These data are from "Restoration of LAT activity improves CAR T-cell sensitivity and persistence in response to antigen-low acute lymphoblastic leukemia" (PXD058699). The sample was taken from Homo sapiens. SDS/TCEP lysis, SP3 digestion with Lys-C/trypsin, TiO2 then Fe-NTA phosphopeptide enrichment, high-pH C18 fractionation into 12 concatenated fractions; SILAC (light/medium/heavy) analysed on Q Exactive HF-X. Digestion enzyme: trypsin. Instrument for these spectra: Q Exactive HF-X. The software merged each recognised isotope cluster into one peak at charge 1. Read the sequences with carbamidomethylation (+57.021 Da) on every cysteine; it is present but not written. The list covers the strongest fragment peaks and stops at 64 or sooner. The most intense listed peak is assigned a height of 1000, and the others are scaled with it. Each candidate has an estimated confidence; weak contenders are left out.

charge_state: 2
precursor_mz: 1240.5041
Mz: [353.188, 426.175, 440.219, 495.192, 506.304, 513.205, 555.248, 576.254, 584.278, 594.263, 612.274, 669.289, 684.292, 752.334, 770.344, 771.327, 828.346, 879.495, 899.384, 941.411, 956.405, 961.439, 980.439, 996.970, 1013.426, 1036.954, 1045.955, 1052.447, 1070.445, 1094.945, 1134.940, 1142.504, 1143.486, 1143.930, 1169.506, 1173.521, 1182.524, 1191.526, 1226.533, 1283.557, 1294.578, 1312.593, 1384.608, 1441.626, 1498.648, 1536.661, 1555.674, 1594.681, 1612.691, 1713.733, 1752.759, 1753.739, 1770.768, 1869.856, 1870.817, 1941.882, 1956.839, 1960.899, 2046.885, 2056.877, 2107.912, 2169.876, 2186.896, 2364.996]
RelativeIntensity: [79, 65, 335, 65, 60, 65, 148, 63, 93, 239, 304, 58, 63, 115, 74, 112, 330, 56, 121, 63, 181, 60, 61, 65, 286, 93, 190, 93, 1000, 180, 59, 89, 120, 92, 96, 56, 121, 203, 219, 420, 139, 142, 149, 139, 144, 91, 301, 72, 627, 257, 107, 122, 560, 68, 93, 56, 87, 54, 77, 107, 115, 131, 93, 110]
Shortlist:
- GGGAGGS[Phospho]SVGTGGGGTGGVGGGAGSEDSGDR[Label:13C(6)], highly likely
- GGGAGGSS[Phospho]VGTGGGGTGGVGGGAGSEDSGDR[Label:13C(6)], less likely
Elemental formula: C83[13C]6H145N34O47P
Precursor mass error: -0.2 ppm
Intensity explained: 70%
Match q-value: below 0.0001
From protein: E3 ubiquitin-protein ligase RING1 (RING1, Q06587)
Protein positions: 205-235
Neutral mass: 2478.994 Da
Order taken from the database: G1-S7, S8-V9, G29-R31
Explained peaks for the first candidate: 353.188 is y3; 440.219 is y4; 555.248 is y5; 684.292 is y6; 771.327 is y7; 828.346 is y8; 899.384 is y9; 956.405 is y10; 1013.426 is y11; 1070.445 is y12; 1169.506 is y13; 1226.533 is y14; 1283.557 is y15; 1384.608 is y16; 1441.626 is y17; 1498.648 is y18; 1555.674 is y19; 1612.691 is y20; 1713.733 is y21; 1770.768 is y22; 1956.839 is y24; 1052.447 is y12-18; 1594.681 is y20-18; 1752.759 is y22-18; 1753.739 is y22-17; 426.175 is b7-98; 513.205 is b8-98; 612.274 is b9-98; 669.289 is b10-98; 770.344 is b11-98; 941.411 is b14-98; 1312.593 is b19-98; 1191.526 is parent-98^2